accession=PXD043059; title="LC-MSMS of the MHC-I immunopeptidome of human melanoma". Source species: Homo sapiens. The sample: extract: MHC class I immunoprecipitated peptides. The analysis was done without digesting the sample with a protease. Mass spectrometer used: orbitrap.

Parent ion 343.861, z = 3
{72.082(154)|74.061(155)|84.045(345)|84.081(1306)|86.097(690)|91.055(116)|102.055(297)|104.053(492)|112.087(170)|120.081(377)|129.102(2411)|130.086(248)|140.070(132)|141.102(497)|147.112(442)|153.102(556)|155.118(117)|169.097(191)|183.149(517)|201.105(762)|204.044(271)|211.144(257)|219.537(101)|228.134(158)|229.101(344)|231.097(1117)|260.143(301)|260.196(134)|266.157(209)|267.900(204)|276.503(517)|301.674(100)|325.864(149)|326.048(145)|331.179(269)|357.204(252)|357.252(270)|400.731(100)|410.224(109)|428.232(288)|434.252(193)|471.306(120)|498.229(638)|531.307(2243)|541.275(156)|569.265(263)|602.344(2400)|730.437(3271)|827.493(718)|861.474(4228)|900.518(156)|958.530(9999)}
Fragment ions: 434.252 y3+, 531.307 y4+, 266.157 y4++, 602.344 y5+, 301.674 y5++, 730.437 y6+, 861.474 y7+, 958.530 y8+, 169.097 b2+, 428.232 b4+, 410.224 b4-H2O+, 141.102 a2+, 201.105 int PM-CO, 229.101 int PM, 260.143 int MK, 331.179 int MKA, 84.081 imm K-NH3, 104.053 imm M, 112.087 imm R-NH3
Rank 1: APMKAPKRM
ID confidence: 0.99
PTMs: none
Monoisotopic mass: 1028.5623 Da
Bonds covered: 6 of 8
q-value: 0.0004
Species: Homo sapiens